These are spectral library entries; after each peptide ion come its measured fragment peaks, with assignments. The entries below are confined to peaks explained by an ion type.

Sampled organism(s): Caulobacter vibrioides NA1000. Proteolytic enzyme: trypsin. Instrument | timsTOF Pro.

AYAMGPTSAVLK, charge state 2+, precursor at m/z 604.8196
974.531, 37 "y(10)"
903.496, 52 "y(9)"
772.456, 100 "y(8)"
715.436, 12 "y(7)"
596.309, 4 "prec-17^2"
517.334, 5 "y(5)"
452.249, 8 "y(9)^2"
443.242, 4 "y(9)-18^2"
430.300, 5 "y(4)"
358.219, 9 "y(7)^2"
306.143, 13 "b(3)"
Confidence: confident, 99%